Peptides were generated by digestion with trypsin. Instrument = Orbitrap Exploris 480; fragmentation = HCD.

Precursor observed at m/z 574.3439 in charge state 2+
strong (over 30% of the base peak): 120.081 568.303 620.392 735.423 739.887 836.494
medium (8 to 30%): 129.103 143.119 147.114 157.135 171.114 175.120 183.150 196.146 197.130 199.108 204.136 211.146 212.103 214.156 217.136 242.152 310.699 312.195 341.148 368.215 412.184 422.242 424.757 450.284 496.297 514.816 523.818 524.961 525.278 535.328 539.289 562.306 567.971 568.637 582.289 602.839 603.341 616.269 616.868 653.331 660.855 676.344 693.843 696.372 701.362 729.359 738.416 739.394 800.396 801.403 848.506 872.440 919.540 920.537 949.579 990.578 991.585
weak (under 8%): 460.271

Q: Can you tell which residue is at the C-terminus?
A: Lysine, written K.

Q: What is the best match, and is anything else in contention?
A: TPLTSILGFAK
Assignment confidence: confident

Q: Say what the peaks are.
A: 120.081 immonium F, 129.103 y1-H2O, 147.114 y1, 171.114 a2, 199.108 b2, 312.195 b3, 422.242 y4, 514.816 y10-H2O²⁺, 523.818 y10²⁺, 535.328 y5, 836.494 y8, 949.579 y9
Apparently also in the isolation window: FPNEAGLAAIDGLFKR (3+), giving 175.120 y1, 450.284 y3, 620.392 y5, 729.359 b7, 735.423 y6, 800.396 b8, 848.506 y7, 919.540 y8, 990.578 y9